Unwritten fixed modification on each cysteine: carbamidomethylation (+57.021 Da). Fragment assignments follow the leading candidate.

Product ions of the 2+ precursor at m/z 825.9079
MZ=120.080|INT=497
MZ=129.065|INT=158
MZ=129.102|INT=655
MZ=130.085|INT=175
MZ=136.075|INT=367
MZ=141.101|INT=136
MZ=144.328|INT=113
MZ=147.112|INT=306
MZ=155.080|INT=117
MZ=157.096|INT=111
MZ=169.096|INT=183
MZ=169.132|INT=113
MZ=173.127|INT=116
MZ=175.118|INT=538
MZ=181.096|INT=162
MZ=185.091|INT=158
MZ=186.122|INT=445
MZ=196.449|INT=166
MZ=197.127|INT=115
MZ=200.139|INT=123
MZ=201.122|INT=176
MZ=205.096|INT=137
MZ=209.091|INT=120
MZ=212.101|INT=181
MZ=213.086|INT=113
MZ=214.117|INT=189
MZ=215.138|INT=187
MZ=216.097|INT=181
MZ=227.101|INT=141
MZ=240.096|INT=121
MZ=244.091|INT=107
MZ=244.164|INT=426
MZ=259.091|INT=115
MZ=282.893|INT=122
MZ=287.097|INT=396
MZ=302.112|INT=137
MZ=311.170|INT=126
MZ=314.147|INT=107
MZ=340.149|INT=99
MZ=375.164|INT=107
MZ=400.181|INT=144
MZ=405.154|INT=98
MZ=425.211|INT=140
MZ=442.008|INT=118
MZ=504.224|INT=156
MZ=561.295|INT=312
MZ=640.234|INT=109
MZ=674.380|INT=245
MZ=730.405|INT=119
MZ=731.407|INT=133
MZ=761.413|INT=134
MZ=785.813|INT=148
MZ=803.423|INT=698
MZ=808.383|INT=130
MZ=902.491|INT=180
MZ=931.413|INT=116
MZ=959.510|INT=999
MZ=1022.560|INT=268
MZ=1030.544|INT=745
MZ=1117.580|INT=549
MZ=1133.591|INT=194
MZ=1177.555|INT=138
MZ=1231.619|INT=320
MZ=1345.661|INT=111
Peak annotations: 175.12 is y1, 561.30 is y5, 674.38 is y6, 803.42 is y7, 902.49 is y8, 959.51 is y9, 1030.54 is y10, 1117.58 is y11, 1231.62 is y12, 1345.66 is y13, 205.10 is b2, 216.10 is internal-SAG, 120.08 is F immonium
Possible peptides:
- FGTNNSAGVEISAVER (prob. 99%)
PTMs: none
Precursor mass error: +0.2 ppm
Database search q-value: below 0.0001
Protein's organism: Sparus aurata
Precursor neutral mass: 1649.801 Da

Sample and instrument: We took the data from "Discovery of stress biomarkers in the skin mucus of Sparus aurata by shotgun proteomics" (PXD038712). The origin of the sample is Sparus aurata. The sample: material: skin mucus; treatment: hypoxia. The enzyme used for digestion was trypsin. Instrument = Q Exactive.